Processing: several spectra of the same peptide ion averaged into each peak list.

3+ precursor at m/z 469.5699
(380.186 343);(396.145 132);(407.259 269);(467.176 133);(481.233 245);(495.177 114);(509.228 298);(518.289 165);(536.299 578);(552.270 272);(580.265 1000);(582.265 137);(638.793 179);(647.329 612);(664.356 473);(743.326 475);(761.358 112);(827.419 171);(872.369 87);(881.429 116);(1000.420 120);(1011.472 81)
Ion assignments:
y3 +FLK 407.259
y4 +E 536.299
y5 +Q 664.356
y6 +Y 827.419
b3 +LEH 380.186
b4 +E 509.228
b5 +A 580.265
b6 +Y 743.326
b8 +QE 1000.420
y4-H2O 518.289
y5-NH3 647.329
y7-NH3 881.429
y10-NH3 2+ 638.793
a4 481.233
a5 552.270
int(EHE) 396.145
int(EHEA) 467.176
Top candidate: LEHEAYQEFLK
Match confidence: secure, 99%
Formula: C65H95N15O20
Explained intensity: 91%
Bonds covered: 6 of 10

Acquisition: The sample under study is from Zea mays. Acquired with CID fragmentation.